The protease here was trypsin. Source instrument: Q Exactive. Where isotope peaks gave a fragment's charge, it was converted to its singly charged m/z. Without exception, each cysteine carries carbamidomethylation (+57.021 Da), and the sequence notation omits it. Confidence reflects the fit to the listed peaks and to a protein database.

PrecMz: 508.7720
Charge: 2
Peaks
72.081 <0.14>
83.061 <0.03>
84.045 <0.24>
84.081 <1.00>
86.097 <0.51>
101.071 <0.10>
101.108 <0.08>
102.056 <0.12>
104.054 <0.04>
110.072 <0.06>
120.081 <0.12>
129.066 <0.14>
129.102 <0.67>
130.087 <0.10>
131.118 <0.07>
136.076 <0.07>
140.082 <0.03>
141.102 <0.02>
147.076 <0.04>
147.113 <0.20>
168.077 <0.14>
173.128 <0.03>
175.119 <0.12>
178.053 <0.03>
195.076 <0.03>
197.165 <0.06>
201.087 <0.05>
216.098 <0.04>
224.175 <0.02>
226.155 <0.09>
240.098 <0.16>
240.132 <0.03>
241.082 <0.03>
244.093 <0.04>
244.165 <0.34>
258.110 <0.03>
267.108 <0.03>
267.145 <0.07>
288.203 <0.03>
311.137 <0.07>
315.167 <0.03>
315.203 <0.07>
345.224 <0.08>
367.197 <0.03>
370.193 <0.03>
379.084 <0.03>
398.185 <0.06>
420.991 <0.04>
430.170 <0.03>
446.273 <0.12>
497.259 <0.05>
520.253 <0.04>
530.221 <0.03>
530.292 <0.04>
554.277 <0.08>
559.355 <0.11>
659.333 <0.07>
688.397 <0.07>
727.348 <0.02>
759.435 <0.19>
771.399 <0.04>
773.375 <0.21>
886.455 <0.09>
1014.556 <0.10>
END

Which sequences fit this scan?
EQAELTGIR (99%)

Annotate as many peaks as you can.
ion	m/z
y1	175.119
y2	288.203
y3	345.224
y4	446.273
y5	559.355
y6	688.397
y7	759.435
b2	258.110
b2-18	240.098
b2-17	241.082
b3-18	311.137
a1	102.056
Imm-E-18	84.045
Imm-L/I	86.097
Imm-Q	101.071